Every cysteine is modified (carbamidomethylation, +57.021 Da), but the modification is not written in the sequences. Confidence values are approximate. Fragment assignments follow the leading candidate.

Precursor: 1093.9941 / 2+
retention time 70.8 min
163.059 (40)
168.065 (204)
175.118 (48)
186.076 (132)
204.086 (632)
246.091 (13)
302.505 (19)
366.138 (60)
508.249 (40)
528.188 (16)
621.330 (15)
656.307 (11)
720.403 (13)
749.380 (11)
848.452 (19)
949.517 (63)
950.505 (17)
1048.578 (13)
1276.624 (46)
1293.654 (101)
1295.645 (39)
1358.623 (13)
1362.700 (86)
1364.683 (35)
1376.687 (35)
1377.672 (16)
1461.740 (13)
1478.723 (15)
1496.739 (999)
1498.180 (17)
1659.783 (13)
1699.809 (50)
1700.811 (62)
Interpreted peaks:
175.118,y1+ +R
508.249,y4+ +AFD
621.330,y5+ +L
720.403,y6+ +V
848.452,y7+ +Q
949.517,y8+ +T
1048.578,y9+ +V
246.091,b2+ +MN
656.307,b6-NH3+
168.065,HexNAc-2H2O oxonium
186.076,HexNAc-H2O oxonium
204.086,HexNAc oxonium
366.138,HexHexNAc oxonium
528.188,Hex2HexNAc oxonium
1293.654,Y0+
1496.739,Y1+
1699.809,Y2+
1700.811,Y2+ isotope
Ranking:
* MN[+892.3172]VTQVLAFDR via the M+1 peak | highly likely
Mods: an N-glycan of composition HexNAc2Hex3 on N2
Chemical formula: C90H148N18O42S
Calculated mass: 2184.9719 Da
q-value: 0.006
Protein's organism: Nasonia vitripennis
Neutral mass: 2185.974 Da (M+1 peak)
Stretches of unproven order: M1-N2, A8-D10

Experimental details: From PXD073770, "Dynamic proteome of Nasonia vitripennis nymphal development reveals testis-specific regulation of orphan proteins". The sample under study is from Nasonia vitripennis. Digest: trypsin. The instrument used was Q Exactive HF.